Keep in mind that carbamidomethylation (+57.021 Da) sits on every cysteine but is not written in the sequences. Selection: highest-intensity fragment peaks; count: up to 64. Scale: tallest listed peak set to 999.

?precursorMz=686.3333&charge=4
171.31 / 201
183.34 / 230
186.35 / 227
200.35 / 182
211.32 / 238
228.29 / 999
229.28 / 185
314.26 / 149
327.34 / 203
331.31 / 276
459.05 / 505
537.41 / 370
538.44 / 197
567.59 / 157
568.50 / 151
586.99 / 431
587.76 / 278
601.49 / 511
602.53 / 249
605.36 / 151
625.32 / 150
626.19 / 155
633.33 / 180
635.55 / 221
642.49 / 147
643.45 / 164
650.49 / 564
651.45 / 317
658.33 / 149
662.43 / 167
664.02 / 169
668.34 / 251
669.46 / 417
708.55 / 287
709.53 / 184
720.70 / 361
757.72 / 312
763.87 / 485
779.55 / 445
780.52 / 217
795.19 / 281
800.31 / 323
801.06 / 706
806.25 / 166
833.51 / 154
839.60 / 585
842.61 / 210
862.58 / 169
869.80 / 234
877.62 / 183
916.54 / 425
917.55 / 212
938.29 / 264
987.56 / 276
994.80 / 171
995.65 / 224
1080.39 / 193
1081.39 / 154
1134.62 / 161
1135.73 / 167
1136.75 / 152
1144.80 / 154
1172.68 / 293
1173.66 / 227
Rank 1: INVQEGINHDNCLTFAHELGFTGR (99%)
Mods: only the fixed ones; Precursor error: +2.2 ppm; Protein match: Succinate--CoA ligase [ADP-forming] subunit beta, mitochondrial (Tb10.6k15.3250, Q38AM2); Precursor neutral mass: 2741.304 Da; Stretches of unproven order: I1-N2, G6-I7, H9-T14, G20-R24
Peak annotations: 228.29: b2, 650.49: y6, 459.05: y8++, 779.55: y7, 916.54: y8, 537.41: y5, 720.70: y19+++, 651.45: y6 iso1, 987.56: y9, 938.29: y16++, 869.80: y15++ or b15-H2O++, 780.52: y7 iso1, 917.55: y8 iso1, 327.34: b3, 1080.39: y19++, 664.02: y17+++, 1134.62: y10, 1144.80: y20++

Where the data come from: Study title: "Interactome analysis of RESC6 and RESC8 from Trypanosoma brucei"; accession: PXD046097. In terms of species, the sample is from Trypanosoma brucei. Cleaved with trypsin. How were the spectra acquired? On Orbitrap Fusion Lumos, using HCD. Fragment tolerance: 0.5 m/z.